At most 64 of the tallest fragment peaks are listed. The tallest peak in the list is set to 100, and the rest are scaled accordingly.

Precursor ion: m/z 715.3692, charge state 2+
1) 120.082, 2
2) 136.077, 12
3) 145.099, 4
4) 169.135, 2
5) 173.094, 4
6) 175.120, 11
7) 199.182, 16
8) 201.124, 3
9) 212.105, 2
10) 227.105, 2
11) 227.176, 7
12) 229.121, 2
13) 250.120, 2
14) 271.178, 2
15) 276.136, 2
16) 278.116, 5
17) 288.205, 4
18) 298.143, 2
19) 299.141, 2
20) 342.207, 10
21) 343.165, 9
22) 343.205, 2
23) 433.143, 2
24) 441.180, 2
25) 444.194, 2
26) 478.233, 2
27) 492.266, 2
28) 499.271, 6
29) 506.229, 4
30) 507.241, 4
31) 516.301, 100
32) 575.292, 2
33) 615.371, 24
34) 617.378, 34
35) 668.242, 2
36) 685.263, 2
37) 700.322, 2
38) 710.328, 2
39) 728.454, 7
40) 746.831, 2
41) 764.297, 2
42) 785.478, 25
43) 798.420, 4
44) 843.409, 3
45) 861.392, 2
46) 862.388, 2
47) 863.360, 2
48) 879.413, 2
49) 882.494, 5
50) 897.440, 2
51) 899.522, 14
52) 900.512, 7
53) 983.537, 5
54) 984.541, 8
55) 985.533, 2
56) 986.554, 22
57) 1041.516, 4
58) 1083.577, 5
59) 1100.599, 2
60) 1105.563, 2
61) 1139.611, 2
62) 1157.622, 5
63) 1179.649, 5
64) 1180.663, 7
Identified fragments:
y1	175.120
y2-NH3	271.178
y2	288.205
y4-NH3	499.271
y4	516.301
y5	615.371
b8-NH3	685.263
y6	728.454
y7	785.478
y8-NH3	882.494
y8	899.522
y9	986.554
y10-NH3	1083.577
y10	1100.599
y11-H2O	1139.611
y11	1157.622
Proposed sequence: GTNGNSNGLVPMLR
Reliability: secure, 99%
Modifications: none
Chemical formula: C58H100N20O20S
Precursor mass error: +6.6 ppm
Explained intensity: 53%
Cleavages seen: 10 of 13
Protein match: Ribonucleoside-diphosphate reductase large subunit (RRM1, P23921)
Order taken from the database: G1-N3, P11-M12

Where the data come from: Taxon: Homo sapiens. Fragmentation = HCD.